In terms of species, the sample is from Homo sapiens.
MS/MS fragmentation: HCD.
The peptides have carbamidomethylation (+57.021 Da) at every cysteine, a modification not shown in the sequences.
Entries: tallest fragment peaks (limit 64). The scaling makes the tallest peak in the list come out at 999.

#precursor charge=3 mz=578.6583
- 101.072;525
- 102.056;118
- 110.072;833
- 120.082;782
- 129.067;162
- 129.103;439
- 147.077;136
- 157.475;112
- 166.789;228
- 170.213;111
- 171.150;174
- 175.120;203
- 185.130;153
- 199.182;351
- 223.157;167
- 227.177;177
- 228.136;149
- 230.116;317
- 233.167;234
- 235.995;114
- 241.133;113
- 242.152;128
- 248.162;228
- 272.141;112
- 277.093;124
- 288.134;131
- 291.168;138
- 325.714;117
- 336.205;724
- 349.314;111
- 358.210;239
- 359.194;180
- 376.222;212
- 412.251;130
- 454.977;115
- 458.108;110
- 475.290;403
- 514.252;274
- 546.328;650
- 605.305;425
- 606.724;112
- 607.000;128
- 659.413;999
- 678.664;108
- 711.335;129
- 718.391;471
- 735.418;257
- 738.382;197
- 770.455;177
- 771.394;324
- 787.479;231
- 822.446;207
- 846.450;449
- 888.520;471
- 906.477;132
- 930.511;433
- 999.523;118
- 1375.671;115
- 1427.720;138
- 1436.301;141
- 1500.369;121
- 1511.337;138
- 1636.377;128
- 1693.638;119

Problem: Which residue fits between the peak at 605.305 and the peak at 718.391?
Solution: Difference 113.086, in line with leucine or isoleucine (L/I) (residue mass 113.084).

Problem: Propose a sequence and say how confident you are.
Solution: VVHPGDLQTQLAVQTK
Certainty: very high, 99%

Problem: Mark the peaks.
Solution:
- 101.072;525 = immonium Q
- 102.056;118 = none
- 110.072;833 = immonium H
- 120.082;782 = none
- 129.067;162 = none
- 129.103;439 = y1-18
- 147.077;136 = none
- 157.475;112 = none
- 166.789;228 = none
- 170.213;111 = none
- 171.150;174 = a2
- 175.120;203 = none
- 185.130;153 = internal LA
- 199.182;351 = none
- 223.157;167 = none
- 227.177;177 = none
- 228.136;149 = internal VQ
- 230.116;317 = internal QT
- 233.167;234 = none
- 235.995;114 = none
- 241.133;113 = none
- 242.152;128 = internal LQ
- 248.162;228 = y2
- 272.141;112 = none
- 277.093;124 = none
- 288.134;131 = none
- 291.168;138 = none
- 325.714;117 = none
- 336.205;724 = b3
- 349.314;111 = none
- 358.210;239 = y3-18
- 359.194;180 = y3-17
- 376.222;212 = y3
- 412.251;130 = none
- 454.977;115 = none
- 458.108;110 = none
- 475.290;403 = y4
- 514.252;274 = none
- 546.328;650 = y5
- 605.305;425 = b6
- 606.724;112 = none
- 607.000;128 = none
- 659.413;999 = y6
- 678.664;108 = none
- 711.335;129 = none
- 718.391;471 = b7
- 735.418;257 = none
- 738.382;197 = none
- 770.455;177 = none
- 771.394;324 = none
- 787.479;231 = y7
- 822.446;207 = none
- 846.450;449 = b8
- 888.520;471 = y8
- 906.477;132 = none
- 930.511;433 = none
- 999.523;118 = none
- 1375.671;115 = none
- 1427.720;138 = none
- 1436.301;141 = none
- 1500.369;121 = none
- 1511.337;138 = none
- 1636.377;128 = none
- 1693.638;119 = none

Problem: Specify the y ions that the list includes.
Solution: y2, y3, y4, y5, y6, y7 and y8.

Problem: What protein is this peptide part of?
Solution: AP-2 complex subunit alpha-1 (AP2A1, O95782), residues 795 to 810.